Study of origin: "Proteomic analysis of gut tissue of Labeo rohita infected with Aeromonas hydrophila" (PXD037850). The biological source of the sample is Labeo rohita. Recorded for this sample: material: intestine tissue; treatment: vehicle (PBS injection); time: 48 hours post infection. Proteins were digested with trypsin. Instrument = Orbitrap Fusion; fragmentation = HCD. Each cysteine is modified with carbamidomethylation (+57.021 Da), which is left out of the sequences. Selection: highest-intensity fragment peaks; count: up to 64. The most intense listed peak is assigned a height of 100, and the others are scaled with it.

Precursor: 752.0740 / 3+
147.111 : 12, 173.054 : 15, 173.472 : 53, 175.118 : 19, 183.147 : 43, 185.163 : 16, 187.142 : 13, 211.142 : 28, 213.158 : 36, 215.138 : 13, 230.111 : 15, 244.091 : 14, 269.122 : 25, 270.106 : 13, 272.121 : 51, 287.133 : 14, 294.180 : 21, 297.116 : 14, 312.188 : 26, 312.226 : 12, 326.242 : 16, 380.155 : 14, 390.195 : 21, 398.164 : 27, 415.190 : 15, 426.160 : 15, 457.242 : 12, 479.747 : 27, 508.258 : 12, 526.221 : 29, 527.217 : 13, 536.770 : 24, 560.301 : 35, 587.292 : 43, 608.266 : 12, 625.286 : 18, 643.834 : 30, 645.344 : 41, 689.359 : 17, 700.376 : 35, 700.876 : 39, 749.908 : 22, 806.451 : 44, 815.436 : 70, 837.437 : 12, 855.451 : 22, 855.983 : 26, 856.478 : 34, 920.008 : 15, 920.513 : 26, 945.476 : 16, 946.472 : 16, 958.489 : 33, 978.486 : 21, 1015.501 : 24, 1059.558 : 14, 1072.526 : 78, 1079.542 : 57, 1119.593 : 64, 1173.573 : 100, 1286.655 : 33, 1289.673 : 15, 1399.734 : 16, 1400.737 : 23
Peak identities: 1173.573 = y(11); 1072.526 = y(10); 806.451 = y(15)++; 587.292 = y(11)++; 700.876 = y(13)++ 13C; 213.158 = int(VL); 700.376 = y(13)++; 856.478 = y(16)++ 13C; 958.489 = y(8); 1286.655 = y(12); 643.834 = y(12)++; 526.221 = b(5)-H2O; 479.747 = y(8)++; 398.164 = b(4)-H2O; 855.983 = y(16)++; 920.513 = y(17)++ 13C; 269.122 = int(GTQ-H2O); 1015.501 = y(9); 536.770 = y(10)++; 1400.737 = y(13) 13C; 855.451 = b(8); 749.908 = y(14)++; 175.118 = y(1); 625.286 = b(6)-H2O; 185.163 = int(VL-CO); 326.242 = int(LVL); 1399.734 = y(13); 920.008 = y(17)++; 230.111 = int(TQ); 415.190 = int(GTQQ); 244.091 = int(QD); 287.133 = int(GTQ); 215.138 = int(IT); 187.142 = int(IT-CO); 270.106 = b(3)-H2O; 837.437 = b(8)-H2O; 312.226 = int(VLV); 508.258 = y(9)++
Shortlist: {"EGTQQVLVLITGGPSQDEVKR": "99%"}
Formula: C96H164N28O34
Share of listed intensity explained: 59%
From protein: Collagen alpha-3(VI) chain-like protein (ROHU_018803, A0A498NB91)
Protein positions: 540-560
Residues whose order the peaks leave open: E1-Q4, P14-K20